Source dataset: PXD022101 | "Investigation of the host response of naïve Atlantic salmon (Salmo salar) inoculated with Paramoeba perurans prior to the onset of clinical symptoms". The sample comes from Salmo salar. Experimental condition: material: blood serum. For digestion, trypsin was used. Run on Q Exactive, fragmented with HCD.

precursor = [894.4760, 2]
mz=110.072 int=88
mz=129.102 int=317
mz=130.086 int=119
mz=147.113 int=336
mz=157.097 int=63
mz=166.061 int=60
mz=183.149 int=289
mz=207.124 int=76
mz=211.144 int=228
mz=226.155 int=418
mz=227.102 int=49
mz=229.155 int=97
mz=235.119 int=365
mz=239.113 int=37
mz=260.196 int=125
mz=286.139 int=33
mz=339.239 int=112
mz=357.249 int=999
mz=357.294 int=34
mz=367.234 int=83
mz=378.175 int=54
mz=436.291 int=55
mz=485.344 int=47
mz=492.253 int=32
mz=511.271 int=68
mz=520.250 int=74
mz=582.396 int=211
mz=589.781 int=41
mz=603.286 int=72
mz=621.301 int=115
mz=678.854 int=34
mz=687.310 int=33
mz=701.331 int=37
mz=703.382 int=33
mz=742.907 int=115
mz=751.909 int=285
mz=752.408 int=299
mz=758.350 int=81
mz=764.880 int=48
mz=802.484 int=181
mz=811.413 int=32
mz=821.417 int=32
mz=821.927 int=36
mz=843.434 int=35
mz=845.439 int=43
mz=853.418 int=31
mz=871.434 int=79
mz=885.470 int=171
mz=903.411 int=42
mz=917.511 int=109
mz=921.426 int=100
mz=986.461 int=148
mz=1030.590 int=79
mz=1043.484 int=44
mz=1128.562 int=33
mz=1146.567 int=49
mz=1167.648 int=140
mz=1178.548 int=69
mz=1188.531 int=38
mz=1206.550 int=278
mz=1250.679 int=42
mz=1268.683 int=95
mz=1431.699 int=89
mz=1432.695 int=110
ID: VGEPHTHLDGYPKPLK
P(correct): 99%
Modified residues: none; Calculated mass: 1786.9366 Da; Intensity explained: 86%; Species: Salmo salar; Precursor neutral mass: 1786.937 Da; Order taken from the database: V1-G2
Ions assigned: {"imm. H": 110.072, "a(2)+": 129.102, "y(1)-NH3+": 130.086, "y(1)+": 147.113, "b(2)+": 157.097, "internal-PL-CO": 183.149, "internal-PH-CO": 207.124, "internal-PL": 211.144, "internal-PK": 226.155, "internal-EP": 227.102, "internal-PH": 235.119, "internal-HT": 239.113, "y(2)+": 260.196, "b(3)+": 286.139, "y(3)-H2O+": 339.239, "y(3)+": 357.249, "internal-PKPL": 436.291, "y(4)+": 485.344, "a(5)+": 492.253, "b(5)+": 520.250, "y(5)+": 582.396, "b(6)-H2O+": 603.286, "b(6)+": 621.301, "internal-PHTHLD": 701.331, "y(12)++": 703.382, "y(13)-H2O++": 742.907, "y(13)++": 751.909, "y(13)++ isotope": 752.408, "b(7)+": 758.350, "b(14)++": 764.880, "y(7)+": 802.484, "b(15)++": 821.417, "b(8)+": 871.434, "precursor-H2O++": 885.470, "y(8)+": 917.511, "b(9)+": 986.461, "y(9)+": 1030.590, "b(10)+": 1043.484, "y(10)+": 1167.648, "b(11)-H2O+": 1188.531, "b(11)+": 1206.550, "y(11)-H2O+": 1250.679, "b(13)+": 1431.699, "b(13)+ isotope": 1432.695}